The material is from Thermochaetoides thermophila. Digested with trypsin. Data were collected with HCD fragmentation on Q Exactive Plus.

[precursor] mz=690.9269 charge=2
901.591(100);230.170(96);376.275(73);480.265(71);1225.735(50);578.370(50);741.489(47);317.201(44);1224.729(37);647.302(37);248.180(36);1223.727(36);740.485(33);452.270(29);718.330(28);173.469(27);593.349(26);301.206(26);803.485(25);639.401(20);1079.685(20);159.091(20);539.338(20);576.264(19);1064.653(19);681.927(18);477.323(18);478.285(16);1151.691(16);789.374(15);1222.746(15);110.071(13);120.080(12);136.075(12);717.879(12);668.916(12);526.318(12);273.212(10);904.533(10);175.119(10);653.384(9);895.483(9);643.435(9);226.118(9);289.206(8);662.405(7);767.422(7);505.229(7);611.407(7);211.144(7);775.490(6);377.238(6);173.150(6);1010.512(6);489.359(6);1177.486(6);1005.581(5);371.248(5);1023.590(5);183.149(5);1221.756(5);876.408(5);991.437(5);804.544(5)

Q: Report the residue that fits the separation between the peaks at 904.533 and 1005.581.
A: It works out to 101.048, which fits threonine (T) (residue mass 101.048).

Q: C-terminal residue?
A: Lysine (K)

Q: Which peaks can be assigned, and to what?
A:
901.591	y6
230.170	cleaved tag
376.275	y1
480.265	b2
578.370	y3
317.201	b1
452.270	a2
803.485	b5
1064.653	y7
681.927	parent-H2O^2
477.323	y2
136.075	immonium Y
904.533	b6
289.206	a1
775.490	a5
1005.581	b7
804.544	y5

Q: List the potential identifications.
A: (tmt)-SYPLITTK(tmt) (prob. 99%)

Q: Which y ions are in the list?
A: y1, y2, y3, y5, y6 and y7.